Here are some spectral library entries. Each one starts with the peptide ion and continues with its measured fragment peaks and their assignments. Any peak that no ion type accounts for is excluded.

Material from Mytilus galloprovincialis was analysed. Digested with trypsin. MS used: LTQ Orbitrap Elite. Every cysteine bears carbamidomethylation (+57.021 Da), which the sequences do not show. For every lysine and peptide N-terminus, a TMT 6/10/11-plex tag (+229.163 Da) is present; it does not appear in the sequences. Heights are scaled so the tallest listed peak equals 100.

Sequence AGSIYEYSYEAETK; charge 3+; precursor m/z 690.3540
m/z 102.054 intensidad 4 "imm(E)"
m/z 136.076 intensidad 100 "imm(Y)"
m/z 223.107 intensidad 10 "YS-CO internal"
m/z 230.170 intensidad 23 "cleaved tag"
m/z 251.103 intensidad 4 "YS internal"
m/z 265.118 intensidad 8 "YE-CO internal"
m/z 275.103 intensidad 3 "YE-H2O internal"
m/z 293.113 intensidad 9 "YE internal"
m/z 358.229 intensidad 5 "b2"
m/z 376.275 intensidad 10 "y1"
m/z 417.266 intensidad 3 "a3"
m/z 459.313 intensidad 6 "y2-H2O"
m/z 477.323 intensidad 10 "y2"
m/z 530.350 intensidad 16 "a4"
m/z 558.344 intensidad 49 "b4"
m/z 588.354 intensidad 6 "y3-H2O"
m/z 606.364 intensidad 9 "y3"
m/z 659.393 intensidad 11 "y4-H2O"
m/z 677.401 intensidad 11 "y4"
m/z 693.414 intensidad 6 "a5"
m/z 721.407 intensidad 42 "b5"
m/z 806.444 intensidad 3 "y5"
m/z 822.453 intensidad 15 "a6"
m/z 850.449 intensidad 52 "b6"
m/z 985.514 intensidad 7 "a7"
m/z 1013.510 intensidad 10 "b7"
m/z 1082.528 intensidad 15 "b8-H2O"
m/z 1100.544 intensidad 7 "b8"
Certainty: 0.99

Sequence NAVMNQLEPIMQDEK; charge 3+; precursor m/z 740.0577
m/z 101.070 intensidad 7 "imm(Q)"
m/z 102.054 intensidad 4 "imm(E)"
m/z 104.052 intensidad 16 "imm(M)"
m/z 183.149 intensidad 41 "PI-CO internal"
m/z 211.144 intensidad 15 "PI internal"
m/z 227.102 intensidad 4 "EP internal"
m/z 230.170 intensidad 38 "cleaved tag"
m/z 243.108 intensidad 7 "NQ internal"
m/z 243.133 intensidad 3 "LE internal"
m/z 246.091 intensidad 10 "MN internal"
m/z 316.219 intensidad 4 "a1"
m/z 344.213 intensidad 19 "b1"
m/z 376.276 intensidad 22 "y1"
m/z 387.254 intensidad 9 "a2"
m/z 415.250 intensidad 62 "b2"
m/z 486.323 intensidad 16 "a3"
m/z 487.305 intensidad 3 "y2-H2O"
m/z 505.318 intensidad 36 "y2"
m/z 514.318 intensidad 100 "b3"
m/z 617.362 intensidad 4 "a4"
m/z 620.344 intensidad 29 "y3"
m/z 645.358 intensidad 65 "b4"
m/z 748.403 intensidad 28 "y4"
m/z 759.399 intensidad 54 "b5"
m/z 859.464 intensidad 20 "a6"
m/z 870.432 intensidad 6 "b6-NH3"
m/z 879.443 intensidad 35 "y5"
m/z 887.460 intensidad 46 "b6"
m/z 972.551 intensidad 3 "a7"
m/z 992.520 intensidad 5 "y6"
m/z 1000.543 intensidad 11 "b7"
m/z 1089.580 intensidad 26 "y7"
m/z 1101.585 intensidad 4 "a8"
m/z 1129.584 intensidad 13 "b8"
Certainty: 0.99

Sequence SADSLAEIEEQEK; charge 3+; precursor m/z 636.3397
m/z 101.071 intensidad 15 "imm(Q)"
m/z 102.055 intensidad 25 "imm(E)"
m/z 230.171 intensidad 82 "cleaved tag"
m/z 317.205 intensidad 9 "b1"
m/z 376.276 intensidad 100 "y1"
m/z 487.310 intensidad 8 "y2-H2O"
m/z 503.266 intensidad 42 "b3"
m/z 505.320 intensidad 39 "y2"
m/z 572.290 intensidad 19 "b4-H2O"
m/z 590.299 intensidad 95 "b4"
m/z 616.353 intensidad 13 "y3-NH3"
m/z 633.377 intensidad 9 "y3"
m/z 675.388 intensidad 32 "a5"
m/z 703.384 intensidad 80 "b5"
m/z 744.404 intensidad 10 "y4-H2O"
m/z 746.423 intensidad 9 "a6"
m/z 762.420 intensidad 19 "y4"
m/z 774.420 intensidad 70 "b6"
m/z 875.467 intensidad 22 "a7"
m/z 891.463 intensidad 16 "y5"
m/z 903.463 intensidad 86 "b7"
Certainty: 0.99

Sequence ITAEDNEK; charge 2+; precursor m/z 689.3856
m/z 230.170 intensidad 100 "cleaved tag"
m/z 315.259 intensidad 21 "a1"
m/z 343.254 intensidad 17 "b1"
m/z 376.276 intensidad 17 "y1"
m/z 444.302 intensidad 10 "b2"
m/z 487.343 intensidad 2 "a3"
m/z 505.319 intensidad 4 "y2"
m/z 515.337 intensidad 7 "b3"
m/z 616.384 intensidad 3 "a4"
m/z 619.361 intensidad 14 "y3"
m/z 644.381 intensidad 8 "b4"
m/z 734.388 intensidad 4 "y4"
m/z 759.408 intensidad 13 "b5"
m/z 863.422 intensidad 3 "y5"
m/z 873.449 intensidad 4 "b6"
m/z 934.466 intensidad 5 "y6"
m/z 974.492 intensidad 3 "a7"
m/z 1002.487 intensidad 2 "b7"
m/z 1018.481 intensidad 2 "y7-NH3"
m/z 1035.515 intensidad 10 "y7"
Certainty: 0.99